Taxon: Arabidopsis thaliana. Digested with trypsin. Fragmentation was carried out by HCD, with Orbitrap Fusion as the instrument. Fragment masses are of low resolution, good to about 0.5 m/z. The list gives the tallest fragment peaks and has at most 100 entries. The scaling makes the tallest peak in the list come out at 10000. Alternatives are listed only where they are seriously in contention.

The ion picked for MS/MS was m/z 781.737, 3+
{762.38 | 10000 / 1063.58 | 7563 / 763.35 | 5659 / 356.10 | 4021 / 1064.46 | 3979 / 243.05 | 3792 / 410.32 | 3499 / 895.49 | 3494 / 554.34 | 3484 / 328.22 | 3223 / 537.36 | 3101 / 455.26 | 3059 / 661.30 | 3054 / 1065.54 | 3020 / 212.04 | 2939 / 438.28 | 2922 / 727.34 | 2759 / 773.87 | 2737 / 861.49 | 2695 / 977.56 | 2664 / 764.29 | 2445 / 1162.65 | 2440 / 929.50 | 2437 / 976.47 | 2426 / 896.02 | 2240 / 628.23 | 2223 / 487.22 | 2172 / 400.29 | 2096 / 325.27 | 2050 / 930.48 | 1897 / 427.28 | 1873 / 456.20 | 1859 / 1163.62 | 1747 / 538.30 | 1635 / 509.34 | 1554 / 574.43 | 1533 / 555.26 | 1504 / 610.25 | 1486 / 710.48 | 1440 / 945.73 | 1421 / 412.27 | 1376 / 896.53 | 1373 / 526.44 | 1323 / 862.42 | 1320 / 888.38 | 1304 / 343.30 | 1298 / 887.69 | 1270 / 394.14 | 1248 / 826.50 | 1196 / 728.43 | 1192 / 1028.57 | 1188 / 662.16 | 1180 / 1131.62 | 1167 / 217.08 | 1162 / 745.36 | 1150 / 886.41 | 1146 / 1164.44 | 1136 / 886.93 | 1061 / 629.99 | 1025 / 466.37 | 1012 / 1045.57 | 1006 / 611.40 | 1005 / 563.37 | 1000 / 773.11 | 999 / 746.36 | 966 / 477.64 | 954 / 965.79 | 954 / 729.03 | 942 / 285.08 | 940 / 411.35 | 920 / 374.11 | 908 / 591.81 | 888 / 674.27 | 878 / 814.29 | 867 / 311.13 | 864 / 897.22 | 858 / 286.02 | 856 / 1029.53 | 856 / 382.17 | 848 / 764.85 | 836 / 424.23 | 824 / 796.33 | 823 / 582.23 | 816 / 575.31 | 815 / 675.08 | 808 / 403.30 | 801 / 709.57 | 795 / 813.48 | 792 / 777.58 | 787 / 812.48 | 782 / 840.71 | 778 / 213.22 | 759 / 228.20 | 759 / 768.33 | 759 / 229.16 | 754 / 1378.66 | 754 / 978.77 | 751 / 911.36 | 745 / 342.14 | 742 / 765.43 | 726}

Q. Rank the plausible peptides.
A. AGNLVVPNLSSEVSDVTSSSGPVK [firm]

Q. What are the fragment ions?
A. 243.05 -> b3 | 328.22 -> a4 | 343.30 -> y3 | 356.10 -> b4 | 400.29 -> y4 | 427.28 -> a5 | 455.26 -> b5 | 487.22 -> y5 | 554.34 -> b6 | 555.26 -> b6 M+1 | 574.43 -> y6 | 591.81 -> b12^2+ | 661.30 -> y7 | 662.16 -> y7 M+1 | 745.36 -> y8-NH3 | 762.38 -> y8 | 763.35 -> y8 M+1 | 765.43 -> b8 | 861.49 -> y9 | 862.42 -> y9 M+1 | 895.49 -> y18^2+ | 976.47 -> y10 | 1063.58 -> y11 | 1064.46 -> y11 M+1 | 1162.65 -> y12 | 1378.66 -> y14

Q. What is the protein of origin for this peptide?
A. 26S proteasome regulatory subunit RPN13 (RPN13, O48726), residues 150 to 173 (other genes whose proteins hold it: 3).

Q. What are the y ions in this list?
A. y3, y4, y5, y6, y7, y8, y9, y10, y11, y12, y14 and y18.